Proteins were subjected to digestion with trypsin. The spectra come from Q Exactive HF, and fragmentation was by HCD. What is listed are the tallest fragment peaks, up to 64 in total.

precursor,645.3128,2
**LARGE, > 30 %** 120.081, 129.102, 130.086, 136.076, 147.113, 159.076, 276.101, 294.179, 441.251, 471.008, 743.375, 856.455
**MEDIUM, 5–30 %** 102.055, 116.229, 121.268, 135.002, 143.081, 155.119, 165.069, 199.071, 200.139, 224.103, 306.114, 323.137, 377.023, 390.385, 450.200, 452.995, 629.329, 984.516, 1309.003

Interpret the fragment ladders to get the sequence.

Precursor (2+) at m/z 645.3128: neutral mass 1288.611 Da.

y ions in order from the C-terminus, measured from water plus a proton (19.018):
y1 147.113: +128.095 = K
y2 294.179: +147.066 = F
y3 441.251: +147.072 = F
y5 629.329: +188.078 = maybe G + M, or S + T; order not shown
y6 743.375: +114.046 = N
y7 856.455: +113.080 = L/I
y8 984.516: +128.061 = Q
From: last y ion; to: whole peptide (MH+); difference: 305.10 = an open gap

The b series is read from the N-terminus and starts from a proton (1.007):
b2 159.076: +158.069 = maybe A + S, or G + T; order not shown
b3 306.114: +147.038 = M(+15.99)

Putting the steps together: [gap 158.069]M[+15.9949]QLN[gap 188.078]FFK. This is not a full sequence. L = Leu or Ile.

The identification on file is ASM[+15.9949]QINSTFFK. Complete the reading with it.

158.069 Da is AS, whose residues add up to 158.069.
188.078 Da is ST, whose residues add up to 188.080.
Calculated mass 1288.612 Da; observed 1288.611 Da.

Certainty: firm, 99%
Peaks accounted for:
m/z 147.113: y1
m/z 294.179: y2
m/z 441.251: y3
m/z 629.329: y5
m/z 743.375: y6
m/z 856.455: y7
m/z 984.516: y8
m/z 159.076: b2
m/z 306.114: b3
m/z 129.102: y1-H2O
m/z 130.086: y1-NH3
m/z 276.101: internal M[+15.9949]Q
m/z 450.200: internal NSTF
m/z 120.081: immonium F